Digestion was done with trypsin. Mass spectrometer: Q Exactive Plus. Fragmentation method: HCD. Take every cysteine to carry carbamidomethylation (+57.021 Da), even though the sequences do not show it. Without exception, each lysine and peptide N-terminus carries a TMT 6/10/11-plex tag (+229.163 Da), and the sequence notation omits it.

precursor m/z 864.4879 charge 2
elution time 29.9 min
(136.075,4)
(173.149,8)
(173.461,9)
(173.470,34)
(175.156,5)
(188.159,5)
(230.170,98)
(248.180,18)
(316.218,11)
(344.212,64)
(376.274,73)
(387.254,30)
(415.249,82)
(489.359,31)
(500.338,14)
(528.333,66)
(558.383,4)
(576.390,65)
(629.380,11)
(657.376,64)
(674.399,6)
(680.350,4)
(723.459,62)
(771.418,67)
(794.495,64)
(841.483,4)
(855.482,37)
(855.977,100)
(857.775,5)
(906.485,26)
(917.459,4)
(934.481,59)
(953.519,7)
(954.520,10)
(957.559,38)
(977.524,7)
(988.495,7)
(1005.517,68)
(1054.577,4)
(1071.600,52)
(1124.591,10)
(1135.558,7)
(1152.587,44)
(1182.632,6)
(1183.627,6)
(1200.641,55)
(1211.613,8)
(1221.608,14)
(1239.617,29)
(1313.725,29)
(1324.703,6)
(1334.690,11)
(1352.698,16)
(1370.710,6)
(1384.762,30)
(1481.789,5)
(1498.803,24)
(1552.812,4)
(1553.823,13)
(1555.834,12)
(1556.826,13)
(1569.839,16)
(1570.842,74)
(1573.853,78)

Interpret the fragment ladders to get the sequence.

The precursor, m/z 864.4879 with charge state 2+, has neutral mass 1726.961 Da.

y ladder, starting at 19.018 for water plus a proton, read from the C-terminus:
y1 376.274: +357.256 = K(+229.16)
y2 489.359: +113.085 = L/I
y3 576.390: +87.031 = S
y4 723.459: +147.069 = F
y5 794.495: +71.036 = A
y6 957.559: +163.064 = Y
y7 1071.600: +114.041 = N
y8 1200.641: +129.041 = E
y9 1313.725: +113.084 = L/I
y10 1384.762: +71.037 = A
MH+ - last y ion: 343.21 = N with the terminal +229.16

b ladder, starting at 1.007 for a proton, read from the N-terminus:
b1 344.212: +343.205 = N with the terminal +229.16
b2 415.249: +71.037 = A
b3 528.333: +113.084 = L/I
b4 657.376: +129.043 = E
b5 771.418: +114.042 = N
b6 934.481: +163.063 = Y
b7 1005.517: +71.036 = A
b8 1152.587: +147.070 = F
b9 1239.617: +87.030 = S
b10 1352.698: +113.081 = L/I
MH+ less water exceeds the last b ion by 357.26, corresponding to K(+229.16)

Result: NALENYAFSLK, 1726.966 Da (calculated). Caveat: nothing in these steps tells L from I.

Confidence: 99%
Interpreted peaks: 376.27 = y1+ | 489.36 = y2+ | 576.39 = y3+ | 723.46 = y4+ | 794.50 = y5+ | 957.56 = y6+ | 1071.60 = y7+ | 1200.64 = y8+ | 1313.73 = y9+ | 1384.76 = y10+ | 344.21 = b1+ | 415.25 = b2+ | 528.33 = b3+ | 657.38 = b4+ | 771.42 = b5+ | 934.48 = b6+ | 1005.52 = b7+ | 1152.59 = b8+ | 1239.62 = b9+ | 1352.70 = b10+ | 558.38 = y3-H2O+ | 1054.58 = y7-NH3+ | 1182.63 = y8-H2O+ | 1183.63 = y8-NH3+ | 917.46 = b6-NH3+ | 988.50 = b7-NH3+ | 1135.56 = b8-NH3+ | 1221.61 = b9-H2O+ | 1334.69 = b10-H2O+ | 316.22 = a1+ | 387.25 = a2+ | 500.34 = a3+ | 629.38 = a4+ | 906.49 = a6+ | 977.52 = a7+ | 1124.59 = a8+ | 1324.70 = a10+ | 855.48 = precursor-H2O++ | 855.98 = precursor-NH3++ | 136.08 = imm(Y) | 230.17 = tag ion